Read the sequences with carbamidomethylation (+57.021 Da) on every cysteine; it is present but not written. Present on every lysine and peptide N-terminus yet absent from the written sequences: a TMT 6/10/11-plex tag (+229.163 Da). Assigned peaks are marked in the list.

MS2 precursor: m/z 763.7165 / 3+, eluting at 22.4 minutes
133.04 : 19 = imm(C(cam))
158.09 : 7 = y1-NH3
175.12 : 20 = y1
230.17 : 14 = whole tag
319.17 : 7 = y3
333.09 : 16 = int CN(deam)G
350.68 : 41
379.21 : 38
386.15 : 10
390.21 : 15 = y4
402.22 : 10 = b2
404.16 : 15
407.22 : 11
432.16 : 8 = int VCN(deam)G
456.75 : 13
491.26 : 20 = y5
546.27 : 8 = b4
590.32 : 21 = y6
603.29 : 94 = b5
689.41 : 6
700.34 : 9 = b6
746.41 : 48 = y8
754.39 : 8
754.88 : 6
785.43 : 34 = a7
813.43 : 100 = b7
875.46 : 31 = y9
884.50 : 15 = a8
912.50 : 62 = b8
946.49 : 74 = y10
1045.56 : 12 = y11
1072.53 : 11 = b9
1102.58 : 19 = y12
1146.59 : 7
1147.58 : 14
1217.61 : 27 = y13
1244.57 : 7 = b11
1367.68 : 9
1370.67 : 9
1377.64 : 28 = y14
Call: GDSGGPLVCN(deam)GVAEGVVTAGSR, firm
Precursor mass error: +0.3 ppm
Species: Gallus gallus
Order not shown by the fragments: G1-D2, S3-G4, G15-V16, G20-S21

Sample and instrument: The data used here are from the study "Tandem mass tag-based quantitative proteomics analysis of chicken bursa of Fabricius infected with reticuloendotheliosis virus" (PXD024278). The sample under study is from Gallus gallus. The sample: strain: specific-pathogen-free chicken; material: bursa of Fabricius; fraction: 5. Cleavage enzyme: trypsin. Precursors were fragmented using HCD; instrument: Q Exactive Plus.